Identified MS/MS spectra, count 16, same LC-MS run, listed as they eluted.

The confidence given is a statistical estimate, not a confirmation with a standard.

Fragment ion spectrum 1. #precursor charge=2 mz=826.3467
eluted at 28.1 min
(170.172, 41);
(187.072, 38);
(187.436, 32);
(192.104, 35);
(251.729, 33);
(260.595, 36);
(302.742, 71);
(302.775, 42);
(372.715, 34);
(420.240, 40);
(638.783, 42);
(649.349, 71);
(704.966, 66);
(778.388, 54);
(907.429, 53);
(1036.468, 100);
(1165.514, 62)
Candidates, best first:
  DAGDQEEEEGATTATK, 90%
Explained intensity: 54%
Ions assigned: {"187.072": "b2", "420.240": "y4", "638.783": "y12-NH3++", "649.349": "y7", "778.388": "y8", "907.429": "y9", "1036.468": "y10", "1165.514": "y11"}

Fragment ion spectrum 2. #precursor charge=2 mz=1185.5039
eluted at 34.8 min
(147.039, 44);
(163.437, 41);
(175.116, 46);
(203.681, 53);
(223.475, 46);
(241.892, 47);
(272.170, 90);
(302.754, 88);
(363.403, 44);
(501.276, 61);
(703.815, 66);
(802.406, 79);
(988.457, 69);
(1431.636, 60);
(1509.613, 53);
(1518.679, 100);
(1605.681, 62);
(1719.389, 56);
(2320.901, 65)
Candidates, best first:
  GSSGTSGSSGSSGSGGGGAADTAEAASPR, 90%
Explained intensity: 49%
Ions assigned: {"175.116": "y1", "272.170": "y2", "501.276": "y5", "802.406": "y8", "988.457": "y10", "1431.636": "y17", "1518.679": "y18", "1605.681": "y19"}

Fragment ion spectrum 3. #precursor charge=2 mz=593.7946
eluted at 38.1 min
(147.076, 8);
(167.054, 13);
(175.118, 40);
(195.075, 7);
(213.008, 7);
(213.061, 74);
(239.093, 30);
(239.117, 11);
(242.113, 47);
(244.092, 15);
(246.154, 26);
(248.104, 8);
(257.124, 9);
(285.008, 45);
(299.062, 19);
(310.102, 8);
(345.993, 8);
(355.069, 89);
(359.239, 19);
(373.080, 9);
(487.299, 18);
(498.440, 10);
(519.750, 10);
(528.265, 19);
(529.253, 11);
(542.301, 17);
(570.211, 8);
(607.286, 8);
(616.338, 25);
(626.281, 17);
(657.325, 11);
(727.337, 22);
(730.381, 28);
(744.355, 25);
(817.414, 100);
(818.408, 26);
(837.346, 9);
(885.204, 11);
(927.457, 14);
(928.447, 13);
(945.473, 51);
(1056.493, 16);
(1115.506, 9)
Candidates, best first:
  [Acetyl]-AQQSNEQLAR, 99%
Explained intensity: 45%
Ions assigned: {"175.118": "y1", "242.113": "b2", "244.092": "NE internal", "246.154": "y2", "257.124": "QQ internal", "359.239": "y3", "487.299": "y4", "528.265": "y9-H2O++", "616.338": "y5", "730.381": "y6", "817.414": "y7", "927.457": "y8-H2O", "928.447": "y8-NH3", "945.473": "y8", "1056.493": "y9-NH3"}

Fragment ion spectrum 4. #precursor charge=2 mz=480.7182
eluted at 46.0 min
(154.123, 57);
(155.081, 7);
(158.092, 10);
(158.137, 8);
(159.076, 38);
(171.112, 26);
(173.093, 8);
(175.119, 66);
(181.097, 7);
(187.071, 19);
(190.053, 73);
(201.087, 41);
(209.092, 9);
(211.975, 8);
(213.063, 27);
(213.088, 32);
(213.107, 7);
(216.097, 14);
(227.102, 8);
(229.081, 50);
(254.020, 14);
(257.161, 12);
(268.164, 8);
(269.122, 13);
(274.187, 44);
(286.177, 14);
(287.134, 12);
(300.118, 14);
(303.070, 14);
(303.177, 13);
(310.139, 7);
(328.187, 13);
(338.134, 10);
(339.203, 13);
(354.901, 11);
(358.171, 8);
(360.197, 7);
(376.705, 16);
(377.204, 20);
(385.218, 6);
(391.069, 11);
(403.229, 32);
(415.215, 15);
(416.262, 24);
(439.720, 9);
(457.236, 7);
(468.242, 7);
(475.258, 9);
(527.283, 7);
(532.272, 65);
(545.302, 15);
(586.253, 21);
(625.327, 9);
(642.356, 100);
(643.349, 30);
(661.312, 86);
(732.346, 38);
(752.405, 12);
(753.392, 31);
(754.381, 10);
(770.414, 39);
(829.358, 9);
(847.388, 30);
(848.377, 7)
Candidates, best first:
  [Acetyl]-ADAEEEVR, 99%
Explained intensity: 33%
Ions assigned: {"158.092": "y1-NH3", "175.119": "y1", "201.087": "a2", "229.081": "b2", "257.161": "y2-NH3", "274.187": "y2", "300.118": "b3", "385.218": "y3-H2O", "403.229": "y3", "532.272": "y4", "661.312": "y5", "732.346": "y6"}

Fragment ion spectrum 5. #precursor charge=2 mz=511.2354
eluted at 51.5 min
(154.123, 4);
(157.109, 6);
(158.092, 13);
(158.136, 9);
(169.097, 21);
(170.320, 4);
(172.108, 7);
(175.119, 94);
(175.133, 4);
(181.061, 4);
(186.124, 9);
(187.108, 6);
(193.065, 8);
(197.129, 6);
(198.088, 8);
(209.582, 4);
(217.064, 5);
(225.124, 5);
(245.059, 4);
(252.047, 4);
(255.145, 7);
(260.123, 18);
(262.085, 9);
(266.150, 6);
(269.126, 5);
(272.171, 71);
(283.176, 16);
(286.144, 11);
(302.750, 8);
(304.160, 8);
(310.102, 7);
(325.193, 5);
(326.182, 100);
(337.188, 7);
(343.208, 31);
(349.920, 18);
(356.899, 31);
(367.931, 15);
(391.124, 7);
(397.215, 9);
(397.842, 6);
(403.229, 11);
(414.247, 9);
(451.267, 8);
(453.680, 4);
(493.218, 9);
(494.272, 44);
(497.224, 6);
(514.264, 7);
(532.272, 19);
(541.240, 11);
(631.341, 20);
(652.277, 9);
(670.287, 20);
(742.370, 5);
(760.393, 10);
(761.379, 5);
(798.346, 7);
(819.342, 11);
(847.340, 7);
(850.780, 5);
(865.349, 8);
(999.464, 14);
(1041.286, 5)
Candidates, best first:
  M[Oxidation]NEVEVER, 99%
Explained intensity: 25%
Ions assigned: {"157.109": "y1-H2O", "158.092": "y1-NH3", "175.119": "y1", "198.088": "b2-CH4SO", "245.059": "b2-NH3", "262.085": "b2", "304.160": "y2", "391.124": "b3", "403.229": "y3", "514.264": "y4-H2O", "532.272": "y4", "631.341": "y5", "742.370": "y6-H2O", "847.340": "b7"}

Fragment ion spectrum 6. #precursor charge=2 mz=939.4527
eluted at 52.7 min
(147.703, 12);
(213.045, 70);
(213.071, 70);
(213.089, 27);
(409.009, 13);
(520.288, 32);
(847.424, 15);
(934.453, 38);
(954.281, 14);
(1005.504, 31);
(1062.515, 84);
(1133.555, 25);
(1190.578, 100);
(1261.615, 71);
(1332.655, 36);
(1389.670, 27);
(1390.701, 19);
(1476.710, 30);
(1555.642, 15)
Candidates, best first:
  AGVSSSGAAGAGASGSGSAELAR, 90%
Explained intensity: 62%
Ions assigned: {"847.424": "y9", "934.453": "y10", "1005.504": "y11", "1062.515": "y12", "1133.555": "y13", "1190.578": "y14", "1261.615": "y15", "1332.655": "y16", "1389.670": "y17", "1476.710": "y18"}

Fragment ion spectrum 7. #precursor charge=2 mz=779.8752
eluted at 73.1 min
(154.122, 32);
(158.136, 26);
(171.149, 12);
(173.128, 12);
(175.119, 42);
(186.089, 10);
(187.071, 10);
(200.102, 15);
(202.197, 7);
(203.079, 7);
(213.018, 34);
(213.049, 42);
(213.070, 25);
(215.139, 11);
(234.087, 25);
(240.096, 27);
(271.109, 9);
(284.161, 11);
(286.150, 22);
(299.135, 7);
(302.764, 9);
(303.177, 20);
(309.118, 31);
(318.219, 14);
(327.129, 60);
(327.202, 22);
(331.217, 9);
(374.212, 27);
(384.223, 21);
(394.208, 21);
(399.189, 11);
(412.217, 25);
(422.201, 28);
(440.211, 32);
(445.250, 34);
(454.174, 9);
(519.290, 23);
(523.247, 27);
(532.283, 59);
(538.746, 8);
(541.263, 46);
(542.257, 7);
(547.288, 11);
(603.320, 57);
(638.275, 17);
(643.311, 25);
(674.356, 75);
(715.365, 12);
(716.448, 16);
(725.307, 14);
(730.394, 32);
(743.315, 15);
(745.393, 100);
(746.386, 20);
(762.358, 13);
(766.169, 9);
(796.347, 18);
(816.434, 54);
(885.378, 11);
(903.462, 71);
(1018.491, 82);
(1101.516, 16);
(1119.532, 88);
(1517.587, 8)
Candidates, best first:
  [Gln->pyro-Glu]-QQSLTDSAAAASAAQR, 99%
Explained intensity: 66%
Ions assigned: {"175.119": "y1", "200.102": "AQ internal", "215.139": "LT internal", "240.096": "b2", "286.150": "y2-NH3", "299.135": "a3", "303.177": "y2", "309.118": "b3-H2O", "327.129": "b3", "374.212": "y3", "412.217": "a4", "422.201": "b4-H2O", "440.211": "b4", "445.250": "y4", "523.247": "b5-H2O", "532.283": "y5", "541.263": "b5", "603.320": "y6", "638.275": "b6-H2O", "674.356": "y7", "725.307": "b7-H2O", "743.315": "b7", "745.393": "y8", "796.347": "b8-H2O", "816.434": "y9", "903.462": "y10", "1018.491": "y11", "1101.516": "y12-H2O", "1119.532": "y12"}

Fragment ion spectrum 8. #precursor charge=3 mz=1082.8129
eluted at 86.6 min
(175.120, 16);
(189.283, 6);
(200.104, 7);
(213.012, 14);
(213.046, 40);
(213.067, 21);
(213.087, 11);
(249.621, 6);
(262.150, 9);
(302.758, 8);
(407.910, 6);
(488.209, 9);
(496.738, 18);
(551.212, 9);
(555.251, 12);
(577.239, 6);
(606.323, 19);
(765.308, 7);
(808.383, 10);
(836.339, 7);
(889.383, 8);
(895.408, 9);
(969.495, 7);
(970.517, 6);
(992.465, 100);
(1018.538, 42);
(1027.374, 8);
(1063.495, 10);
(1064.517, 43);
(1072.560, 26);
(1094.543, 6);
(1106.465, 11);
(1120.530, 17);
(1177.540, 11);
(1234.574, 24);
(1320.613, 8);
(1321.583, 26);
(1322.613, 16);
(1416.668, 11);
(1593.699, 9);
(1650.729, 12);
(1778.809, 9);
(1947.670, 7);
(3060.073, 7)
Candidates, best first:
  DSQGYDVAAAQYAQQGGSQSGGGAPSSDSGSLSR, 99%
Explained intensity: 52%
Ions assigned: {"175.120": "y1", "200.104": "AQ internal", "262.150": "y2", "496.738": "y10++", "551.212": "b5", "606.323": "y6", "765.308": "b7", "808.383": "y8", "836.339": "b8", "889.383": "b9-H2O", "895.408": "y9", "992.465": "y10", "1063.495": "y11", "1106.465": "b11", "1120.530": "y12", "1177.540": "y13", "1234.574": "y14", "1321.583": "y15", "1593.699": "y18", "1650.729": "y19", "1778.809": "y20"}

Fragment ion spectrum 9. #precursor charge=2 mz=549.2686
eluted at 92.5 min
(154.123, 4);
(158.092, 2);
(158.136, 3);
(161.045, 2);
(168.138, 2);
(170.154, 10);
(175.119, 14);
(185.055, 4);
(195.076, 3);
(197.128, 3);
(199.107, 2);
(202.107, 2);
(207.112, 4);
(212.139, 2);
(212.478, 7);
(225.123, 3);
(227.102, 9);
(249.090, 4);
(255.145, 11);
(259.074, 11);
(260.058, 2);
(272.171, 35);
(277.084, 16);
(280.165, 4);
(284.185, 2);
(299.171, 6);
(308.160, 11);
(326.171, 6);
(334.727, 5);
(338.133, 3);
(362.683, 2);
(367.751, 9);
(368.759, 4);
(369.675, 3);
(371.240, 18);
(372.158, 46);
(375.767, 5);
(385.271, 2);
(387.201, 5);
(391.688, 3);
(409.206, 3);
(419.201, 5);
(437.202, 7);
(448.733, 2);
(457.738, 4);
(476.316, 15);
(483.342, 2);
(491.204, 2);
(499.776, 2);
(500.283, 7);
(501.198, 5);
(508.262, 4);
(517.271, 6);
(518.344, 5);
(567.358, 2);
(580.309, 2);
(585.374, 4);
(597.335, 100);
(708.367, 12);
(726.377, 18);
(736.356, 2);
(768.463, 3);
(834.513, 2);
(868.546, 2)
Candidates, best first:
  [Gln->pyro-Glu]-QLM[Oxidation]EPEVPR, 99%
Explained intensity: 71%
Ions assigned: {"158.092": "y1-NH3", "175.119": "y1", "197.128": "a2", "199.107": "EP-CO internal", "207.112": "b2-H2O", "225.123": "b2", "227.102": "EP internal", "249.090": "M[Oxidation]E-CO internal", "255.145": "y2-NH3", "259.074": "M[Oxidation]E-H2O internal", "272.171": "y2", "277.084": "M[Oxidation]E internal", "299.171": "y5++", "308.160": "b3-CH4SO", "326.171": "PEV internal", "371.240": "y3", "372.158": "b3", "437.202": "b4-CH4SO", "500.283": "y4", "501.198": "b4", "517.271": "precursor-CH4SO++", "580.309": "y5-NH3", "597.335": "y5", "708.367": "y6-H2O", "726.377": "y6"}

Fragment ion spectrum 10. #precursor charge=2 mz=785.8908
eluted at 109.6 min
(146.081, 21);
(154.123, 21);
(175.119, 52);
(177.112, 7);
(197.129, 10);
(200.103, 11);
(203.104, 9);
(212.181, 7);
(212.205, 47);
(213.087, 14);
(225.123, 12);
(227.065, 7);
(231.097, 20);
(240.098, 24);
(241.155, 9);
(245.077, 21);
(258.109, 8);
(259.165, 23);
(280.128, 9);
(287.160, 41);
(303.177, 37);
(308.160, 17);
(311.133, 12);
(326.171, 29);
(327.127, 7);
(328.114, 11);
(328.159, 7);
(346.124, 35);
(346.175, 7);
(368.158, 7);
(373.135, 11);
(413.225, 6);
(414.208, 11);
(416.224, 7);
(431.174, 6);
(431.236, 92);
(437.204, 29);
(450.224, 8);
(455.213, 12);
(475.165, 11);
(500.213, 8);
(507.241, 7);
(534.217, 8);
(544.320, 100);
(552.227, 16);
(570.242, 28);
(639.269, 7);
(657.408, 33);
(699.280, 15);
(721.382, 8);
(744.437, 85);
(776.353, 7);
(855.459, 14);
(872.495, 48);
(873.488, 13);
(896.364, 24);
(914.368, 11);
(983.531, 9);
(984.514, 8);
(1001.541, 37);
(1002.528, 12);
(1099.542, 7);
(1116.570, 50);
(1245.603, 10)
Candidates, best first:
  [Gln->pyro-Glu]-QLTEDEQSIIQQR, 99%
Explained intensity: 75%
Ions assigned: {"175.119": "y1", "197.129": "a2", "203.104": "TE-CO internal", "213.087": "TE-H2O internal", "225.123": "b2", "227.065": "ED-H2O internal", "231.097": "TE internal", "240.098": "EQ-H2O internal", "245.077": "ED internal", "258.109": "EQ internal", "303.177": "y2", "308.160": "b3-H2O", "326.171": "b3", "328.114": "TED-H2O internal", "346.124": "TED internal", "373.135": "DEQ internal", "413.225": "y3-H2O", "414.208": "y3-NH3", "431.236": "y3", "437.204": "b4-H2O", "455.213": "b4", "475.165": "TEDE internal", "544.320": "y4", "552.227": "b5-H2O", "570.242": "b5", "657.408": "y5", "699.280": "b6", "744.437": "y6", "855.459": "y7-NH3", "872.495": "y7", "896.364": "b8-H2O", "914.368": "b8", "983.531": "y8-H2O", "984.514": "y8-NH3", "1001.541": "y8", "1099.542": "y9-NH3", "1116.570": "y9", "1245.603": "y10"}

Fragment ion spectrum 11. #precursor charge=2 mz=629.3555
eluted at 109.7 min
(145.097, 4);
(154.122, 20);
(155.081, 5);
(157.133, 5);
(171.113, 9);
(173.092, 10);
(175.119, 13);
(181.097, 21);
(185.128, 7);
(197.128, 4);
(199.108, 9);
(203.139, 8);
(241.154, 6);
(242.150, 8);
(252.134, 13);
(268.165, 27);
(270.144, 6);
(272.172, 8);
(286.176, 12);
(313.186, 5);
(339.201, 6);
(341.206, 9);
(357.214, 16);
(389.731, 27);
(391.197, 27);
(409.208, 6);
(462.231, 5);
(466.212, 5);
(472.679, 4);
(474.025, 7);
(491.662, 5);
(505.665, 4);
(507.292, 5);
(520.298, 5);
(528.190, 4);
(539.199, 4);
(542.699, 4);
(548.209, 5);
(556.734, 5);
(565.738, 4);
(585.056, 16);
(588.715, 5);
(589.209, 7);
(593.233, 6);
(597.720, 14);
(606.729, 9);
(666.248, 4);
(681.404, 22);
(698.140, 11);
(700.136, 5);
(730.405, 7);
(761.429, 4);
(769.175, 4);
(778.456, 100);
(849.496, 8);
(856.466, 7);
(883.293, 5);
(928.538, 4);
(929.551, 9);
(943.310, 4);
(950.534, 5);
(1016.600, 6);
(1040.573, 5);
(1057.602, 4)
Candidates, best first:
  [Gln->pyro-Glu]-QVPTAPPALQPR, 99%
Explained intensity: 43%
Ions assigned: {"175.119": "y1", "252.134": "PTA-H2O internal", "270.144": "PTA internal", "272.172": "y2", "313.186": "ALQ internal", "339.201": "LQP internal", "341.206": "y6++", "389.731": "y7++", "391.197": "b4-H2O", "409.208": "b4", "462.231": "b5-H2O", "507.292": "PPALQ internal", "681.404": "y6", "761.429": "y7-NH3", "778.456": "y7", "849.496": "y8", "950.534": "y9"}

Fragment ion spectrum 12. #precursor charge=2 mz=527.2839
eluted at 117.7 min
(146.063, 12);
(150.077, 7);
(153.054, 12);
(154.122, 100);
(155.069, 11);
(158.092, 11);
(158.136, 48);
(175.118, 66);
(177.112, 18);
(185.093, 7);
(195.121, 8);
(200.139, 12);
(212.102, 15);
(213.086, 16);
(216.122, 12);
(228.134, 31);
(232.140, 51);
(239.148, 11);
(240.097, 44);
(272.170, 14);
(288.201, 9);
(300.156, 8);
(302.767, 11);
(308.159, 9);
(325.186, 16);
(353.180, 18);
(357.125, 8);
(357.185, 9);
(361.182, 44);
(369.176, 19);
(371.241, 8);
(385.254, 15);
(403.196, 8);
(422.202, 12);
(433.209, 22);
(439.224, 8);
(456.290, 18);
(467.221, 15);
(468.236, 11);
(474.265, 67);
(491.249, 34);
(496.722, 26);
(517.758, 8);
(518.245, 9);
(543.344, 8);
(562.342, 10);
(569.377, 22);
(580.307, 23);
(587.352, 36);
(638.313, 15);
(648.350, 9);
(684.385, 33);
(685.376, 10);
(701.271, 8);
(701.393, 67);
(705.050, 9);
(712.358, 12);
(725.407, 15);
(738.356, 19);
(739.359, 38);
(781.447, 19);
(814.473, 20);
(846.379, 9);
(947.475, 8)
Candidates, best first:
  [Gln->pyro-Glu]-QQINLLEGR, 99%
Explained intensity: 38%
Ions assigned: {"158.092": "y1-NH3", "175.118": "y1", "212.102": "a2", "232.140": "y2", "240.097": "b2", "300.156": "LEG internal", "325.186": "a3", "353.180": "b3", "361.182": "y3", "467.221": "b4", "474.265": "y4", "580.307": "b5", "587.352": "y5", "701.393": "y6", "814.473": "y7"}

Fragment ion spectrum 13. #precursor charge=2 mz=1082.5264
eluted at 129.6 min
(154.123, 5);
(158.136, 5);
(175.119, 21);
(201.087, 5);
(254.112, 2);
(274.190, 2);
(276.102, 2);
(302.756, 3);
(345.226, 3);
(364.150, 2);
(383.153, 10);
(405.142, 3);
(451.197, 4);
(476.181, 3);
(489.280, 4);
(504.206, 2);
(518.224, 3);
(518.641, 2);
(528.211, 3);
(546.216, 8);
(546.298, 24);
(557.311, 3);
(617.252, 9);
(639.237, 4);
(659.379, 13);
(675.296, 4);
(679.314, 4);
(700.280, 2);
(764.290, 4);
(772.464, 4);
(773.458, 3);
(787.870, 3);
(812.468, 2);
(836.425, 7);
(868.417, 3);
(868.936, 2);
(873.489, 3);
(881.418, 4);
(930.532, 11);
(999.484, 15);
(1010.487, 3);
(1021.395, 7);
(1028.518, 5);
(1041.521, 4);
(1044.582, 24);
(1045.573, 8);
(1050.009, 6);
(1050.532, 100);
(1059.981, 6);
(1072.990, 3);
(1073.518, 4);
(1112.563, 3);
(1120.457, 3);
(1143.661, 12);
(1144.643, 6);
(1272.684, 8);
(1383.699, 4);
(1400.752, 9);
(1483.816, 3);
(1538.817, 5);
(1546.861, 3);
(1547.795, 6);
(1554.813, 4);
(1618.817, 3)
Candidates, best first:
  [Gln->pyro-Glu]-QAAEYAM[Oxidation]QEVNGTIIGGSAVR, 99%
Explained intensity: 49%
Ions assigned: {"175.119": "y1", "201.087": "AE internal", "254.112": "b3", "274.190": "y2", "276.102": "M[Oxidation]Q internal", "345.226": "y3", "364.150": "AEY internal", "383.153": "b4", "405.142": "M[Oxidation]QE internal", "476.181": "AM[Oxidation]QE internal", "489.280": "y5", "518.224": "a5", "528.211": "b5-H2O", "546.216": "b5", "546.298": "y6", "617.252": "b6", "659.379": "y7", "764.290": "b7", "772.464": "y8", "930.532": "y10", "1021.395": "b9", "1044.582": "y11", "1073.518": "precursor-H2O++", "1120.457": "b10", "1143.661": "y12", "1272.684": "y13", "1383.699": "y14-NH3", "1400.752": "y14", "1547.795": "y15", "1554.813": "y16-CH4SO", "1618.817": "y16"}

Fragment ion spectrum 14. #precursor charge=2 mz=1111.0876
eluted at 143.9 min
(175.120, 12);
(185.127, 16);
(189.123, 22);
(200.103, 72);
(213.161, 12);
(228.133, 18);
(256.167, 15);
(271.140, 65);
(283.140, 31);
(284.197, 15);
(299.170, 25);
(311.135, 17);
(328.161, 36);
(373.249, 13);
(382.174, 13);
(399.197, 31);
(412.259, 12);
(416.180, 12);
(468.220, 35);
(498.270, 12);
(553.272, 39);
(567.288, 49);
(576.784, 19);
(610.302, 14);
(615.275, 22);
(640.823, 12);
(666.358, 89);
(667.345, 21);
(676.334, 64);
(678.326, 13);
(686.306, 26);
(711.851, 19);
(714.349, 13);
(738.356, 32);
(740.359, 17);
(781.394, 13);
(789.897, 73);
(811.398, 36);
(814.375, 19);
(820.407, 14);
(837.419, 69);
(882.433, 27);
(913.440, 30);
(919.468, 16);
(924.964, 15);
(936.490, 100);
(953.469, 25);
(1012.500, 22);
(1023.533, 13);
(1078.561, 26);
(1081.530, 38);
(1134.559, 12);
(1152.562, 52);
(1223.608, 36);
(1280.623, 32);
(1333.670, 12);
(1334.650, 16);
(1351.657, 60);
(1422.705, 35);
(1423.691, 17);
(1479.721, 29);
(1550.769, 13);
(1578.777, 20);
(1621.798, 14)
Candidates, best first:
  AAQPGQGQVVSEAQAQAQVLAAV, 98%
Explained intensity: 50%
Ions assigned: {"189.123": "y2", "256.167": "LAA internal", "271.140": "b3", "283.140": "QPG internal", "284.197": "VLA internal", "299.170": "AQV internal", "328.161": "QAQ internal", "373.249": "y4", "399.197": "AQAQ internal", "412.259": "AQVL internal", "416.180": "SEAQ internal", "468.220": "PGQGQ internal", "553.272": "b6", "567.288": "PGQGQV internal", "610.302": "b7", "738.356": "b8", "820.407": "b9-NH3", "837.419": "b9", "919.468": "b10-NH3", "936.490": "b10", "1023.533": "b11", "1134.559": "b12-H2O", "1152.562": "b12", "1223.608": "b13", "1333.670": "b14-H2O", "1334.650": "b14-NH3", "1351.657": "b14", "1422.705": "b15", "1550.769": "b16", "1621.798": "b17"}

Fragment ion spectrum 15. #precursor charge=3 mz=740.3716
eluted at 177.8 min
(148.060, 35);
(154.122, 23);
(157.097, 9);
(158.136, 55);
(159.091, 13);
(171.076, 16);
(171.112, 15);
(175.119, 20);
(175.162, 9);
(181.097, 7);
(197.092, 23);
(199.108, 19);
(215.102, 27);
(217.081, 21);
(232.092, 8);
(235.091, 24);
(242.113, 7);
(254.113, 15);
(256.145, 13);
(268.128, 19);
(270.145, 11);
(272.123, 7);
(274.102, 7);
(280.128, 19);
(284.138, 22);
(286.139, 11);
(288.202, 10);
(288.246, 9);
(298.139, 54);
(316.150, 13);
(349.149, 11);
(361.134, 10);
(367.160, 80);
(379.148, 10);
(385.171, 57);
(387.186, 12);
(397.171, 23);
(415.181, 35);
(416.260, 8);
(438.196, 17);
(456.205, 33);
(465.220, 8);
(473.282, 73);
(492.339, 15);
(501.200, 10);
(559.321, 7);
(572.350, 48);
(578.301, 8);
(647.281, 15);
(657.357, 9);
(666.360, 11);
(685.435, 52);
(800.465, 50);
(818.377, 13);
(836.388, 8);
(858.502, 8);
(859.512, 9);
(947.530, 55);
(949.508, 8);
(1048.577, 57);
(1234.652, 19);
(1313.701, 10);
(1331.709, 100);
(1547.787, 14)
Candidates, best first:
  [Acetyl]-ATTSAPTSEPWTFDLVGQLR, 99%
Explained intensity: 66%
Ions assigned: {"157.097": "VG internal", "159.091": "W immonium", "171.112": "PT-CO internal", "175.119": "y1", "181.097": "PT-H2O internal", "197.092": "b2-H2O", "199.108": "PT internal", "215.102": "b2", "217.081": "SE internal", "256.145": "PW-CO internal", "268.128": "PTS-H2O internal", "270.145": "APT internal", "284.138": "PW internal", "286.139": "PTS internal", "288.202": "y2", "298.139": "b3-H2O", "316.150": "b3", "385.171": "b4-H2O", "415.181": "PTSE internal", "416.260": "y3", "456.205": "b5-H2O", "473.282": "y4", "572.350": "y5", "647.281": "PWTFD internal", "657.357": "y11-H2O++", "666.360": "y11++", "685.435": "y6", "800.465": "y7", "947.530": "y8", "1048.577": "y9", "1234.652": "y10", "1313.701": "y11-H2O", "1331.709": "y11", "1547.787": "y13"}

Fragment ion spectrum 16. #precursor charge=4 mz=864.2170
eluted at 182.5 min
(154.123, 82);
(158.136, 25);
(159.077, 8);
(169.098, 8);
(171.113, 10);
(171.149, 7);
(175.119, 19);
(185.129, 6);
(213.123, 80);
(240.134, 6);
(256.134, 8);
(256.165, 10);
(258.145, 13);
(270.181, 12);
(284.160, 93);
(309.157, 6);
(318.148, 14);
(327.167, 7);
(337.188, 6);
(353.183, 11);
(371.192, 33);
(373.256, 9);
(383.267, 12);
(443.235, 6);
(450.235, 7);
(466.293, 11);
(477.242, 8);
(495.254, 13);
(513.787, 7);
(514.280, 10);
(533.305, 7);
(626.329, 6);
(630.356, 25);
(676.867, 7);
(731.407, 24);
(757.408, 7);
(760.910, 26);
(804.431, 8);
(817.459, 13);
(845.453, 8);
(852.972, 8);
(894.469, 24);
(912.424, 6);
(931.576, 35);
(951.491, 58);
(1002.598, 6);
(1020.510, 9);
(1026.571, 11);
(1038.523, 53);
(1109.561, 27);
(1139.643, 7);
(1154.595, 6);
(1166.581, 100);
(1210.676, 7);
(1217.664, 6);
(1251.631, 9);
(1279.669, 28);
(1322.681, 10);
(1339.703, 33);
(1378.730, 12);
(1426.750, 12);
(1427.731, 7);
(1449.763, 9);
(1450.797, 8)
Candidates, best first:
  AQAVASPAPASAPMKTNVAKIAVLGASGYTGAEVVR, 90%
Explained intensity: 39%
Ions assigned: {"175.119": "y1", "240.134": "APA internal", "258.145": "VAS internal", "270.181": "VLG internal", "327.167": "ASPA internal", "337.188": "PAPA internal", "353.183": "b4-NH3", "373.256": "y3", "495.254": "PAPASA internal", "630.356": "y6", "731.407": "y7", "894.469": "y8", "951.491": "b11", "1020.510": "y10-H2O", "1038.523": "y10", "1109.561": "y11", "1166.581": "y12", "1279.669": "y13", "1449.763": "y15"}

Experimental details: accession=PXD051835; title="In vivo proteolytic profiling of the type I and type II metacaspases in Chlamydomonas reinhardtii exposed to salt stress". Derived from Chlamydomonas reinhardtii. Recorded for this sample: material: cells; extract: N-terminal peptides enriched by strong cation exchange; mix: wild type (light label) and metacaspase mutant (heavy label). The protein sample was treated with trypsin for digestion. Spectra were acquired by HCD fragmentation; the instrument was Q Exactive HF.